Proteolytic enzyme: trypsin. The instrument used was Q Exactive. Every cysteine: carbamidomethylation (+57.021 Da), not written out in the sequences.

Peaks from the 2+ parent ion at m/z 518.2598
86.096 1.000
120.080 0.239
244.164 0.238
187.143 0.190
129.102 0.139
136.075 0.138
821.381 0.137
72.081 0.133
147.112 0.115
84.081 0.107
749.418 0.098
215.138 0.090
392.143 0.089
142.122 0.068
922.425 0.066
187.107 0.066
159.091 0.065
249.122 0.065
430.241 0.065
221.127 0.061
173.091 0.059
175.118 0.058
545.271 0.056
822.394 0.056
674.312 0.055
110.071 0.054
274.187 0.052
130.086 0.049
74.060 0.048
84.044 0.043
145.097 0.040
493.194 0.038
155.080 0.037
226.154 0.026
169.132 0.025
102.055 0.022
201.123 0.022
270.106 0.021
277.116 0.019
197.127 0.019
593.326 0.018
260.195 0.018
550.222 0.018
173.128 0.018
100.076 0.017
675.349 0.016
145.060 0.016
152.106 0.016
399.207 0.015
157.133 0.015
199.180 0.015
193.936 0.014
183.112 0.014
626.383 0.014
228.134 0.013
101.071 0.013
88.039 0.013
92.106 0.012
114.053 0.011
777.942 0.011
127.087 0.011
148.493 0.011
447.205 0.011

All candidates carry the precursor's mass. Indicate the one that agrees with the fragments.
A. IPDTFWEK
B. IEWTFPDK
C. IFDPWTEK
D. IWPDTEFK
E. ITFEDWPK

Best fit: E

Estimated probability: 99%
Ions assigned: y1 +K 147.11, y2 +P 244.16, y3 +W 430.24, y4 +D 545.27, y5 +E 674.31, y6 +F 821.38, y7 +T 922.43, b2 +IT 215.14, y1-H2O 129.10, y1-NH3 130.09, y2-H2O 226.15, b2-H2O 197.13, a2 187.14, TF-CO internal 221.13, TF internal 249.12, FE internal 277.12, FED internal 392.14, TFED internal 493.19, imm(T) 74.06, imm(E-H2O) 84.04, imm(K-NH3) 84.08, imm(L/I) 86.10, imm(D) 88.04, imm(E) 102.06, imm(F) 120.08, imm(W) 159.09